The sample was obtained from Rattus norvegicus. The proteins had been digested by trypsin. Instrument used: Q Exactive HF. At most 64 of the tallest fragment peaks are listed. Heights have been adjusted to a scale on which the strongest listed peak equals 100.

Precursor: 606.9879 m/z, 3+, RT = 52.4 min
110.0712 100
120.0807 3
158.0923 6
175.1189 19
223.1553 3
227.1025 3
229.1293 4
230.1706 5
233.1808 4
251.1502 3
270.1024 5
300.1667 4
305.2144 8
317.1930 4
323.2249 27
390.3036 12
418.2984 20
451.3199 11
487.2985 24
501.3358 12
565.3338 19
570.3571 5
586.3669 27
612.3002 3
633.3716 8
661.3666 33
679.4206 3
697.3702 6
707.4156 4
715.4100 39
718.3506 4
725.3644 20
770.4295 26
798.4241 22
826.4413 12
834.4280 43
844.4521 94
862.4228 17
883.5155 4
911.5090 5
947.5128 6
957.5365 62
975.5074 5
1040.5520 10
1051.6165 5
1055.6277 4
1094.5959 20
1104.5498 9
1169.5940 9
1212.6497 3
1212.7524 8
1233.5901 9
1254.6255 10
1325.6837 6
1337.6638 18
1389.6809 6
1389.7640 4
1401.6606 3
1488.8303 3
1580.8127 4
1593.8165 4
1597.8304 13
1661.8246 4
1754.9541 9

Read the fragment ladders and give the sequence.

The precursor sits at m/z 606.9879 with charge 3+, so the neutral mass is 1817.942 Da.

y ions: C-terminus first, starting mass water plus a proton (19.018):
y1 175.1189: +156.1011 = R
y3 317.1930: +142.0741 = perhaps A + A
y5 487.2985: +170.1055 = a gap, perhaps A + V, or G + L/I
y6 586.3669: +99.0684 = V
y7 715.4100: +129.0431 = E
y8 844.4521: +129.0421 = E
y9 957.5365: +113.0844 = L/I
y10 1094.5959: +137.0594 = H
y11 1254.6255: +160.0296 = C(+57.02)
y12 1401.6606: +147.0351 = M(+15.99)
Last y ion to whole peptide (MH+): 417.29 = L/I with the terminal +304.21

Reading from the N-terminal end, the b series starts at a proton (1.007):
b1 418.2984: +417.2911 = L/I with the terminal +304.21
b2 565.3338: +147.0354 = M(+15.99)
b3 725.3644: +160.0306 = C(+57.02)
b4 862.4228: +137.0584 = H
b5 975.5074: +113.0846 = L/I
b6 1104.5498: +129.0424 = E
b7 1233.5901: +129.0403 = E
b ion 1389.6809: +156.0908 = a gap, perhaps R, or G + V

Given the precursor mass, the b ion at 1389.6809 and the y ion at 487.2985 break bonds that are 57.02 apart: G
Given the precursor mass, the b ion at 1389.6809 and the y ion at 317.1930 break bonds that are 113.08 apart: L/I

Combined: (tmtpro)-LM(ox)C(cam)HLEEVGL<142.0741>R. These steps give only the mass of each gap. L is written for L/I.

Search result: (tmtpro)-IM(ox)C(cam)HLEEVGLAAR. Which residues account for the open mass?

AA accounts for the 142.0741 gap (calc. 142.074).
The peptide's calculated mass is 1817.945 Da.

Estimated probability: 99%
Explained peaks: 110.0712 = imm(H) | 158.0923 = y1-NH3+ | 175.1189 = y1+ | 223.1553 = int HL-CO | 229.1293 = y2-NH3+ | 251.1502 = int HL | 300.1667 = y3-NH3+ | 305.2144 = tag ion | 317.1930 = y3+ | 390.3036 = a1+ | 418.2984 = b1+ | 487.2985 = y5+ | 501.3358 = b2-CH4SO+ | 565.3338 = b2+ | 586.3669 = y6+ | 661.3666 = b3-CH4SO+ | 697.3702 = a3+ | 715.4100 = y7+ | 725.3644 = b3+ | 798.4241 = b4-CH4SO+ | 826.4413 = y8-H2O+ | 834.4280 = a4+ | 844.4521 = y8+ | 862.4228 = b4+ | 911.5090 = b5-CH4SO+ | 947.5128 = a5+ | 957.5365 = y9+ | 975.5074 = b5+ | 1040.5520 = b6-CH4SO+ | 1094.5959 = y10+ | 1104.5498 = b6+ | 1169.5940 = b7-CH4SO+ | 1233.5901 = b7+ | 1254.6255 = y11+ | 1325.6837 = b9-CH4SO+ | 1337.6638 = y12-CH4SO+ | 1389.6809 = b9+ | 1401.6606 = y12+